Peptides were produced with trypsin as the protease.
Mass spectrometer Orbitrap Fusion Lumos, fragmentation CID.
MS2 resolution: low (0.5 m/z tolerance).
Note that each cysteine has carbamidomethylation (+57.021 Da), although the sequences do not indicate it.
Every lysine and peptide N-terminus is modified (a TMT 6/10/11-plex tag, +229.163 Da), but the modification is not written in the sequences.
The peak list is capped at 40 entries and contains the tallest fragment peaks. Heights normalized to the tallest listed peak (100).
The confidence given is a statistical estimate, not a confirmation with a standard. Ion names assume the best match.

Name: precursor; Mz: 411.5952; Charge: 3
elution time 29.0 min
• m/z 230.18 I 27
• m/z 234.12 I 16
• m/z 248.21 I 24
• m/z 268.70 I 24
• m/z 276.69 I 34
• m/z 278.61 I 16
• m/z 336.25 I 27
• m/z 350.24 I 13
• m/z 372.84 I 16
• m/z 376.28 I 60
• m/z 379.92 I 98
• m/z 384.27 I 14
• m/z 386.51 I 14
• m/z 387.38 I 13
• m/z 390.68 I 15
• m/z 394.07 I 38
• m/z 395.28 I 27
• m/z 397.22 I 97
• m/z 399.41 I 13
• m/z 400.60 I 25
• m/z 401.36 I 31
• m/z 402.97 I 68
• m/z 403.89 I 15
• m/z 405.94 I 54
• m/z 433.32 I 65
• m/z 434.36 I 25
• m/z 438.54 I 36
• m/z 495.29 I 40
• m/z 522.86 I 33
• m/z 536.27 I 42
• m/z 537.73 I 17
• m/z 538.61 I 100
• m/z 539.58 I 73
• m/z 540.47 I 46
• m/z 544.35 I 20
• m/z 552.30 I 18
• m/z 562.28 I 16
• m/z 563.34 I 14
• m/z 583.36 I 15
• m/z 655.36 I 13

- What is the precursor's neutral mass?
  With 1.00728 as the proton mass, (m/z − 1.00728) × 3 = 1231.764 Da.

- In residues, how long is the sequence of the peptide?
  It has 7 residues.

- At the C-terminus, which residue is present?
  Lysine [K].

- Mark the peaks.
  336.25 b4++, 376.28 y1, 400.60 b5++, 405.94 prec-H2O+++, 433.32 y2, 434.36 y2 13C, 544.35 y3-H2O, 562.28 y3, 583.36 b3-NH3

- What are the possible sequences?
  RLTAEGK, probability 0.95

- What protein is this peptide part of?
  Leucine-rich single-pass membrane protein 1 (Lsmem1, Q3UQS2), residues 98 to 104.

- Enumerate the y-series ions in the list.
  y1, y2 and y3.

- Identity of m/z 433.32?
  The peak at m/z 433.32 belongs to y2, i.e. the last 2 residues (GK), charge 1+.

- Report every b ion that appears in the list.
  b4 and b5.